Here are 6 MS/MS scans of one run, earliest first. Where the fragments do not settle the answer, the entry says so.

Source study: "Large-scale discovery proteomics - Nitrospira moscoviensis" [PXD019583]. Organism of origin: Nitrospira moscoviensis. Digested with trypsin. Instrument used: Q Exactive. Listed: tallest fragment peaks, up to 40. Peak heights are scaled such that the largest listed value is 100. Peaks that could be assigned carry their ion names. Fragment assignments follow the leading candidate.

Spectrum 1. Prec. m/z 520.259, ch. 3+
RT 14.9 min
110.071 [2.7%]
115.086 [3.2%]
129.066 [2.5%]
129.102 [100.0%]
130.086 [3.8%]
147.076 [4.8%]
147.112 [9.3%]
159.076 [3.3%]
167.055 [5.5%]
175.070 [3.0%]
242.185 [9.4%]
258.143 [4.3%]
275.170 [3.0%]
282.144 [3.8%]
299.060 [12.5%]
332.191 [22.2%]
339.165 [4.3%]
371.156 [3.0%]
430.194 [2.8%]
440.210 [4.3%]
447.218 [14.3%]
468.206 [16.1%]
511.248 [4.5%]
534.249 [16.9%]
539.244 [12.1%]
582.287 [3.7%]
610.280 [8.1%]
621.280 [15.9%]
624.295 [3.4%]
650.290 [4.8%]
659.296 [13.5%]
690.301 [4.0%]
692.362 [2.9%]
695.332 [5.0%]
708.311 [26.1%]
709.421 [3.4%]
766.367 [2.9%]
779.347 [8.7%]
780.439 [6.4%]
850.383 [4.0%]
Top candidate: unassigned
Precursor neutral mass: 1557.755 Da

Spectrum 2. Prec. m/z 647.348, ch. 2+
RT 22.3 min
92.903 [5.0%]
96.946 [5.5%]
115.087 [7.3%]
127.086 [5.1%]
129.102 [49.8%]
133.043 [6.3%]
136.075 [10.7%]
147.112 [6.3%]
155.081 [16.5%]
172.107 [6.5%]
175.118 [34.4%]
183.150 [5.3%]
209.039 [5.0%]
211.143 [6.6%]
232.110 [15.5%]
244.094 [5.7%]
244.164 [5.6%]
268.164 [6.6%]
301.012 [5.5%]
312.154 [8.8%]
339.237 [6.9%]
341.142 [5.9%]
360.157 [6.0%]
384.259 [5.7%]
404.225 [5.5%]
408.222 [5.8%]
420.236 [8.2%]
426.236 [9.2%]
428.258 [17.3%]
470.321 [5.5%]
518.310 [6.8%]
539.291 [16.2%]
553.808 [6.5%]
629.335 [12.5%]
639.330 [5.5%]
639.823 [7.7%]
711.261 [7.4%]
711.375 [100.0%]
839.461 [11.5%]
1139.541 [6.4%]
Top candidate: unassigned
Precursor neutral mass: 1292.681 Da

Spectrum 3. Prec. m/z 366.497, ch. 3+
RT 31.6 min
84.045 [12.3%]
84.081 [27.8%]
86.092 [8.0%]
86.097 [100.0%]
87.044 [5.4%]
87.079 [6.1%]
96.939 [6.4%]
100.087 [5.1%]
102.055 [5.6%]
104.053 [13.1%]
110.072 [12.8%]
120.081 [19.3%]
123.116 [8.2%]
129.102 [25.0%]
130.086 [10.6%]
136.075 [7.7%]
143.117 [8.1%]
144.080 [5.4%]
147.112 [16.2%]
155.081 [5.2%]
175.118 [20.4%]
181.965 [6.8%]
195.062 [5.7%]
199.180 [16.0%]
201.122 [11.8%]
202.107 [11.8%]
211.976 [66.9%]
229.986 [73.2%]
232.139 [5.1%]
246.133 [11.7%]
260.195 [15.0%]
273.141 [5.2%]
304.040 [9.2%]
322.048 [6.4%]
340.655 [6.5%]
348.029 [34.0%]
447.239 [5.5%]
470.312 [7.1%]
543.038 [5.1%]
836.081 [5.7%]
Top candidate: not identified
Precursor neutral mass: 1096.469 Da

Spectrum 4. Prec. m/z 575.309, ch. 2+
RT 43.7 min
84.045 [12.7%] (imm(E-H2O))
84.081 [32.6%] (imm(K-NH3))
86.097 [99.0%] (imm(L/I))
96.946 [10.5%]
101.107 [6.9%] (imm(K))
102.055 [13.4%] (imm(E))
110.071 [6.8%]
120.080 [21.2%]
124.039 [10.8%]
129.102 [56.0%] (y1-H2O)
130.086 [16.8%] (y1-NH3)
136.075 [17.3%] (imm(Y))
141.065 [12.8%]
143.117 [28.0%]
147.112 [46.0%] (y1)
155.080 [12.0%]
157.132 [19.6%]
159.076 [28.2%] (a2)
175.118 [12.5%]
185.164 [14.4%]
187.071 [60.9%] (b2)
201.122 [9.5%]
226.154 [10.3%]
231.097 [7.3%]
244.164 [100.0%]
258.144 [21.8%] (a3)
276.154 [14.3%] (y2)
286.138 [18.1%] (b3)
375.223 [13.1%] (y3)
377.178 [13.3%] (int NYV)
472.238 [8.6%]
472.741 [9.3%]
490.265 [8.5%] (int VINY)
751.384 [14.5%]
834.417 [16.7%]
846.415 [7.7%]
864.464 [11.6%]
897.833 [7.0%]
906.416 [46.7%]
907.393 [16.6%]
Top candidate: GEVINYVVEK (prob. 0.95)
Formula: C52H84N12O17; Bond coverage: 5 of 9; Species: Nitrospira moscoviensis; Precursor neutral mass: 1148.603 Da

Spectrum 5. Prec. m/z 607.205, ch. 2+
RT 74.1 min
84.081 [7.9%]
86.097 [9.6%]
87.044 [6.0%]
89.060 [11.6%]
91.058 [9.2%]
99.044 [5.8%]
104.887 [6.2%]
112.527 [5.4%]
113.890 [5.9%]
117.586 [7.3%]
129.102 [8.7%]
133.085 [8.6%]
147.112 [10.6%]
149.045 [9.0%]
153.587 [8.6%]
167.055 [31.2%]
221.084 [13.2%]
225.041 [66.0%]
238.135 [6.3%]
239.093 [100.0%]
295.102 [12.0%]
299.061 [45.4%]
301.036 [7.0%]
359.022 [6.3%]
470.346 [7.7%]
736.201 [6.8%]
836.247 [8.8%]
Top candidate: no peptide assigned
Precursor neutral mass: 1212.395 Da

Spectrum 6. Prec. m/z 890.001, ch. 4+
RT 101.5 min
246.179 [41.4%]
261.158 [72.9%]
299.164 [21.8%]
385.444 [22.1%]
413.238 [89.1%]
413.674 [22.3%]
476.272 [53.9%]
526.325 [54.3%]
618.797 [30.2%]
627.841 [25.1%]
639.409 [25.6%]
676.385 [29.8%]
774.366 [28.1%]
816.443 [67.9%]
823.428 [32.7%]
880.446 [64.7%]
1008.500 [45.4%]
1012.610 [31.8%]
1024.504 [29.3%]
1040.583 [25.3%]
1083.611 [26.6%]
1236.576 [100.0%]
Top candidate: no peptide assigned
Precursor neutral mass: 3555.975 Da